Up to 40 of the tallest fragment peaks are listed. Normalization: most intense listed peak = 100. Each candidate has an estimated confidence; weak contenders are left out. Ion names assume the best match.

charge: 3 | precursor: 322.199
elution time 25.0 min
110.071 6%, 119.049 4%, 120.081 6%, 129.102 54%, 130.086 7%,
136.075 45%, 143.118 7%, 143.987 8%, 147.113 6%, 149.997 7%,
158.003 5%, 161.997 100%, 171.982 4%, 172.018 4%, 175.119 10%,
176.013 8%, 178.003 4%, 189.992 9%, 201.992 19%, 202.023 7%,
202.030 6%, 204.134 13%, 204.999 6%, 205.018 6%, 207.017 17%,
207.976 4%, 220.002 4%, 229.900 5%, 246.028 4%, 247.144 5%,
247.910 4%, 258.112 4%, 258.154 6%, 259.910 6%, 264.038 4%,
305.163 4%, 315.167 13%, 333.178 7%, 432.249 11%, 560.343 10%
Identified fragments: 147.113 is y1; 204.134 is y2; 333.178 is y3; 432.249 is y4; 560.343 is y5; 129.102 is y1-H2O; 130.086 is y1-NH3; 315.167 is y3-H2O; 136.075 is imm Y
Ranking:
1. YKIKVEGK | secure, 99%
Monoisotopic mass: 963.5753 Da
Backbone bonds with an ion: 5 of 7
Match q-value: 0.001
Taxon: Mus musculus
Measured neutral mass: 963.575 Da

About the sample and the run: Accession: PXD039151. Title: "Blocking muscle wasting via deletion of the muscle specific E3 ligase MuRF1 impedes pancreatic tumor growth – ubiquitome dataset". Organism: Mus musculus. The sample: material: tibialis anterior muscle (pooled); extract: diGly (K-ε-GG) ubiquitin remnant peptide enrichment. Protease used: trypsin. Instrument: Orbitrap Fusion Lumos (fragmentation by HCD).